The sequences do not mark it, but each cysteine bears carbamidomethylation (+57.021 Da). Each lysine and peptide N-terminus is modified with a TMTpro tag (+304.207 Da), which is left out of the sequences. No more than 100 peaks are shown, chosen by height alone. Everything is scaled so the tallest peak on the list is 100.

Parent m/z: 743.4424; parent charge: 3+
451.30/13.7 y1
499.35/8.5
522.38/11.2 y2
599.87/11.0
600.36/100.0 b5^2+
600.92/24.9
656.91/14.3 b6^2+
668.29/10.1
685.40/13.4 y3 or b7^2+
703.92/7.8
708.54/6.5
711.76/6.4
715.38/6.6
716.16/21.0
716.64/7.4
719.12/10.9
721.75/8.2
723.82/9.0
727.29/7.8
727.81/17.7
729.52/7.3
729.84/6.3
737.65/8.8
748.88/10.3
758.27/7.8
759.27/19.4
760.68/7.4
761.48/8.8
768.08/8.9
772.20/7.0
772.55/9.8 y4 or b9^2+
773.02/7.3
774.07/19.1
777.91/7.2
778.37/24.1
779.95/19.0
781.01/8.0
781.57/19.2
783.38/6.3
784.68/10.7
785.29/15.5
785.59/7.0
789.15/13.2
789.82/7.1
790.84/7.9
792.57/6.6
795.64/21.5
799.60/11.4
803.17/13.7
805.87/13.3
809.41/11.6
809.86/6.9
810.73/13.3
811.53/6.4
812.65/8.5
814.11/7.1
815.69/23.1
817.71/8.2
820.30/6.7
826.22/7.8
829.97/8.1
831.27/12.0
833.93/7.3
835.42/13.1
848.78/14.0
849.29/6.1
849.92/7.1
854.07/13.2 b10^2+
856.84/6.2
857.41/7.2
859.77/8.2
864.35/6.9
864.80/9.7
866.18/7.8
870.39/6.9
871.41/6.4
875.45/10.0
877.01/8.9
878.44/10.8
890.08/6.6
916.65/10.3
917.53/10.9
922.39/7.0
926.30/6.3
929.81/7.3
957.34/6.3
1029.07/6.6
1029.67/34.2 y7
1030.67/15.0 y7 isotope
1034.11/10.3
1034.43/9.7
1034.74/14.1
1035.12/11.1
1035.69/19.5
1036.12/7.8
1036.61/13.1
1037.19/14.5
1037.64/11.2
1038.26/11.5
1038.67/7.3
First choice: KLFSDLGSSYAK [99%]
Modified residues: only the fixed ones
Calculated monoisotopic mass: 2227.3034 Da
Error: +0.9 ppm
Backbone bonds with an ion: 4 of 11
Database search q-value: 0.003
Measured neutral mass: 2227.305 Da

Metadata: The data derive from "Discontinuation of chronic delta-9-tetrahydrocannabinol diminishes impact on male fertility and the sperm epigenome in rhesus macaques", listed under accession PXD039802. Taxon: Macaca mulatta. Sample conditions: run type: fraction series; material: seminal fluid; mixed conditions: pre-THC, moderate THC, heavy THC and post-discontinuation samples plus pooled reference. The proteins were cleaved with trypsin. Spectrometer: Orbitrap Fusion. MS2 resolution: low (0.5 m/z tolerance).